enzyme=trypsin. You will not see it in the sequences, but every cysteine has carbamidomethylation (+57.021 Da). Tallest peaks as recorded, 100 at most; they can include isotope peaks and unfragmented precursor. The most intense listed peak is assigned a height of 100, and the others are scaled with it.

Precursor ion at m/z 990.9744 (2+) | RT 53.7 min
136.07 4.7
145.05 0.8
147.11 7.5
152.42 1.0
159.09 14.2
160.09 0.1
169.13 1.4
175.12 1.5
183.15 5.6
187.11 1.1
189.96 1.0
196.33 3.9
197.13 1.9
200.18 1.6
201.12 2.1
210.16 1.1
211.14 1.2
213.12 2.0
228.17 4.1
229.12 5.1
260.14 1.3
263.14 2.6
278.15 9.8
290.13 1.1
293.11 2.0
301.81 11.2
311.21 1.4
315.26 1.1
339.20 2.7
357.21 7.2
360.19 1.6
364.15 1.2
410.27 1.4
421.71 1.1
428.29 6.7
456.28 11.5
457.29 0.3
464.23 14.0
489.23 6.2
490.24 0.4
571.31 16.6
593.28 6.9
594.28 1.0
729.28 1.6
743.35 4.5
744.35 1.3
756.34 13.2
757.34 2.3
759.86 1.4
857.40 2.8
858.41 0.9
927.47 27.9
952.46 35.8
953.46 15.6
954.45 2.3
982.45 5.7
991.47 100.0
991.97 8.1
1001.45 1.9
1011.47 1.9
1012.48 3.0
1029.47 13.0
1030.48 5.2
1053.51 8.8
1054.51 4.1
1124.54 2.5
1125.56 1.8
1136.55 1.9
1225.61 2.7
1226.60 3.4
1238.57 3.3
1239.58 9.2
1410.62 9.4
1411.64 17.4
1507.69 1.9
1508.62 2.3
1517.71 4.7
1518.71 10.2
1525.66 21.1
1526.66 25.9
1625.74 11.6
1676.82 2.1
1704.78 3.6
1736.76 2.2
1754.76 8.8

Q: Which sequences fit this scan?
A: KVEVN[Deamidated]GDNATPVYEWMK, probability 99%

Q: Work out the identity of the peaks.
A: 147.11 = y1+, 278.15 = y2+, 464.23 = y3+, 593.28 = y4+, 756.34 = y5+, 952.46 = y7+, 1053.51 = y8+, 1124.54 = y9+, 1238.57 = y10+, 1410.62 = y12+, 1525.66 = y13+, 228.17 = b2+, 357.21 = b3+, 456.28 = b4+, 571.31 = b5+, 743.35 = b7+, 857.40 = b8+, 1029.47 = b10+, 1225.61 = b12+, 1517.71 = b14+, 260.14 = y2-H2O+, 1508.62 = y13-NH3+, 1736.76 = y15-NH3+, 210.16 = b2-H2O+, 211.14 = b2-NH3+, 339.20 = b3-H2O+, 1011.47 = b10-H2O+, 200.18 = a2+, 428.29 = a4+, 982.45 = precursor-NH3++, 169.13 = PV-CO internal, 197.13 = PV internal, 201.12 = VE-CO internal, 229.12 = VE internal, 263.14 = VY internal, 293.11 = YE internal, 360.19 = PVY internal, 489.23 = PVYE internal, 136.07 = immonium Y, 159.09 = immonium W, 160.09 = immonium W isotope, 457.29 = b4+ isotope, 594.28 = y4+ isotope, 744.35 = b7+ isotope, 757.34 = y5+ isotope, 858.41 = b8+ isotope, 953.46 = y7+ isotope, 1030.48 = b10+ isotope, 1054.51 = y8+ isotope, 1526.66 = y13+ isotope